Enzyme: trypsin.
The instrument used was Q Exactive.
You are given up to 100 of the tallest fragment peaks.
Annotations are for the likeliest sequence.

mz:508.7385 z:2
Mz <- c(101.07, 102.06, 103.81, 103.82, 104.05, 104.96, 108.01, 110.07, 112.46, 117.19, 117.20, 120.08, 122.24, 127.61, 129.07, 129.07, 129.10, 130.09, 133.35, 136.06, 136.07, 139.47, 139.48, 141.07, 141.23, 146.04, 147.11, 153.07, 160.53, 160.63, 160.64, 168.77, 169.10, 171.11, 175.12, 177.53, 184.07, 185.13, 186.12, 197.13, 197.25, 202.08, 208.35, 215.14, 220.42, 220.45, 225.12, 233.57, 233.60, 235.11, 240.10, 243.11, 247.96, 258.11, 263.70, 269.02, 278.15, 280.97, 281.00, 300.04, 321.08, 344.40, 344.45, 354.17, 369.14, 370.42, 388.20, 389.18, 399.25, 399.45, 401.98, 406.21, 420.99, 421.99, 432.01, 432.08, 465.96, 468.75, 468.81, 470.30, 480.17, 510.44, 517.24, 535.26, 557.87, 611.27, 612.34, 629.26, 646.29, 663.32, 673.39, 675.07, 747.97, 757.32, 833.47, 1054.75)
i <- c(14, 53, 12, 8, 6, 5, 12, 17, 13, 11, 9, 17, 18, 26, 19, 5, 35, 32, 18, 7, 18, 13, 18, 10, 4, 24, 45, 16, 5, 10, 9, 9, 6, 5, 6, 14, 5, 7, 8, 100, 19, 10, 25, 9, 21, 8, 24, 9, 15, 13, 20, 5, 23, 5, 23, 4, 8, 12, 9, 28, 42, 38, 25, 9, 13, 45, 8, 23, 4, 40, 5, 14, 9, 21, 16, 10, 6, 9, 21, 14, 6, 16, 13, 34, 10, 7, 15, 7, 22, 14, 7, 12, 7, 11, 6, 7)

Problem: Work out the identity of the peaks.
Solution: y1 (147.11), y2 (278.15), y3 (406.21), y4 (535.26), y5 (663.32), b2 (225.12), b3 (354.17), b5 (611.27), y1-H2O (129.10), y1-NH3 (130.09), y3-H2O (388.20), y3-NH3 (389.18), y4-H2O (517.24), y5-NH3 (646.29), a2 (197.13), Q immonium (101.07), E immonium (102.06), M immonium (104.05)

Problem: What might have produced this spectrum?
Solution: (pyro)-QLEQEQMK
Estimated confidence: 99%

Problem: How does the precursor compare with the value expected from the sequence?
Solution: Calculated m/z: 508.7395; error: -2.0 ppm.